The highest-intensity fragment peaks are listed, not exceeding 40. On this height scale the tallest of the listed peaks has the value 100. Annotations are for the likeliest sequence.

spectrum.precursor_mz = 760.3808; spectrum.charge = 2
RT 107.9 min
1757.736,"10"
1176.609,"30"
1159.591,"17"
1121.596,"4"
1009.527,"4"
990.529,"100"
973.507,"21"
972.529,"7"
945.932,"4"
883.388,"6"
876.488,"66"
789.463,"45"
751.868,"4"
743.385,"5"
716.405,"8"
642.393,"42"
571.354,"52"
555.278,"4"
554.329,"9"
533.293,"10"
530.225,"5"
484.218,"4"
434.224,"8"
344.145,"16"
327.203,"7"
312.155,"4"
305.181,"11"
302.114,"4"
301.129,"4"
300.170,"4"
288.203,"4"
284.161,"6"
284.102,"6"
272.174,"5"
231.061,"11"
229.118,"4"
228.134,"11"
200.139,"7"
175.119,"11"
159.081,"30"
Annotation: 175.119 y1; 229.118 internal DL; 231.061 b2; 272.174 internal LW-CO; 284.161 internal PSV; 288.203 y2; 300.170 internal LW; 301.129 internal WN; 344.145 b3; 530.225 b4; 554.329 y5-NH3; 571.354 y5; 642.393 y6; 751.868 p-NH3²⁺; 789.463 y7; 876.488 y8; 972.529 y9-H2O; 973.507 y9-NH3; 990.529 y9; 1159.591 y10-NH3; 1176.609 y10
Peptide matches:
1. DDLWNSFAPSVLR (0.99)
Mods: none; Molecular formula: C69H102N18O21; Precursor error: +0.2 ppm; Intensity explained: 76%; Bond coverage: 9 of 12; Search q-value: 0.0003; Protein match: SHSP domain-containing protein (g.2113, A0A1B6EJA3); Protein positions: 35-47; Observed mass: 1518.747 Da

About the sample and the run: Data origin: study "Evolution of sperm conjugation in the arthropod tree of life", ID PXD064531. Cleavage enzyme: trypsin. The instrument was Orbitrap Fusion Lumos.